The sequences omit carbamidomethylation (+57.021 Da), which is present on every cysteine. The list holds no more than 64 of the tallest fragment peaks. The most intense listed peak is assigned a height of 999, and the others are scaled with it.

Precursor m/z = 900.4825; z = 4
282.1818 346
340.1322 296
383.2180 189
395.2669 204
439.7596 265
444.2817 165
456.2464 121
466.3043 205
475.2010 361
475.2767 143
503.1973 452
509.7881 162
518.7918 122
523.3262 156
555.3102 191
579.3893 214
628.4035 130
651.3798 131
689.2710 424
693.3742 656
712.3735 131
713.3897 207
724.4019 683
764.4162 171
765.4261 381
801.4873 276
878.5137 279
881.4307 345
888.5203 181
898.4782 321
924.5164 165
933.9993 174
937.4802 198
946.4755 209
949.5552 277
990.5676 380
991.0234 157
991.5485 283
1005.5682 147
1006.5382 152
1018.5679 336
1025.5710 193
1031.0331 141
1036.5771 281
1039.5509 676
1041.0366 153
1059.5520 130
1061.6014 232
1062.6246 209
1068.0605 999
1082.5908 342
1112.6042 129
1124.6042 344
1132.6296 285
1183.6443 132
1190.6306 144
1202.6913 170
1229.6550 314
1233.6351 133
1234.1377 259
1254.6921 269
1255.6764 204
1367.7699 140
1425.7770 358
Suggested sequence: AIPLAIQQNLASMLGPNAGSFHIAASHSPFLSLPK
Reliability: 0.99
Also possible: none close
Modified residues: none | Theoretical neutral mass: 3597.9130 Da | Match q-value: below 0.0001 | Species: Gibberella zeae
Interpreted peaks:
444.28 → y4
801.49 → y7 +PFL
888.52 → y8 +S
1025.57 → y9 +H
1112.60 → y10 +S
1183.64 → y11 +A
1254.69 → y12 +A
1367.77 → y13 +I
898.48 → y17^2
934.00 → y18^2 +A
991.02 → y19^2 +N
1039.55 → y20^2 +P
693.37 → y20^3
1068.06 → y21^2 +G
712.37 → y21^3
1124.60 → y22^2 +L
1233.64 → y24^2 +SM
282.18 → b3 +AIP
395.27 → b4 +L
466.30 → b5 +A
579.39 → b6 +I
949.56 → b9 +QQN
1062.62 → b10 +L
1031.03 → y20-NH3^2
1059.55 → y21-NH3^2
1202.69 → b12-H2O
523.33 → internal PLAIQ
651.38 → internal PLAIQQ
1234.14 → y24^2+i

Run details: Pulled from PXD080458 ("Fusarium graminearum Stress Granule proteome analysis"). The origin of the sample is Fusarium graminearum. Experimental condition: extract: stress granule-enriched fraction. The enzyme used for digestion was trypsin. For these measurements the instrument was Q Exactive.